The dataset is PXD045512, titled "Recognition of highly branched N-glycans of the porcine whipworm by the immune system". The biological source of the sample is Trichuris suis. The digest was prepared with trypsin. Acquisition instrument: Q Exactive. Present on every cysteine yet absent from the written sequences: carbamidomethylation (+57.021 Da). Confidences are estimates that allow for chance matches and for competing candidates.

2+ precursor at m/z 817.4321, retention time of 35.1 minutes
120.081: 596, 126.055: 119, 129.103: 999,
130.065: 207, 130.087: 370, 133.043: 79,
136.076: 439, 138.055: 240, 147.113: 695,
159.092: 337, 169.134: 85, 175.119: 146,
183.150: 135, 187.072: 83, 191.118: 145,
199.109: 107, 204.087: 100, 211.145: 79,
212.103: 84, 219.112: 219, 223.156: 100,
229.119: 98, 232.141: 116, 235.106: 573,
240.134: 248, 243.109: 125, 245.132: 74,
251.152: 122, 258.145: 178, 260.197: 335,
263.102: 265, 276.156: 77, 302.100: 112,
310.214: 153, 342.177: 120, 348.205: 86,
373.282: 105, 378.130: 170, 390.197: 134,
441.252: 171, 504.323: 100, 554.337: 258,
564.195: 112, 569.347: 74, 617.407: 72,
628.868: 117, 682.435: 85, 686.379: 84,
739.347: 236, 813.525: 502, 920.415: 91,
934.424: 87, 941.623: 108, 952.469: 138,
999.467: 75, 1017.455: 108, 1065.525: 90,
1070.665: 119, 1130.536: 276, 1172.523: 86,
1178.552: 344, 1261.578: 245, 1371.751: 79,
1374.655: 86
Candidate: DFDGEEKPVLMLIK
ID confidence: confident, 99%
Calculated monoisotopic mass: 1632.8433 Da
Precursor mass error: +3.9 ppm
Bonds covered: 10 of 13
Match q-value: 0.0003
Stretches of unproven order: D1-F2, G4-E5, P8-V9
Fragment assignments: 147.113 y1; 260.197 y2; 373.282 y3; 504.323 y4; 617.407 y5; 813.525 y7; 941.623 y8; 1070.665 y9; 628.868 y11^2; 1371.751 y12; 686.379 y12^2; 263.102 b2; 378.130 b3; 564.195 b5; 1017.455 b9; 1130.536 b10; 1261.578 b11; 1374.655 b12; 129.103 y1-18; 130.087 y1-17; 235.106 a2; 187.072 int. GE; 240.134 int. EK-18; 245.132 int. LM; 258.145 int. EK; 302.100 int. DGE; 310.214 int. PVL; 441.252 int. PVLM; 554.337 int. PVLML; 120.081 F immonium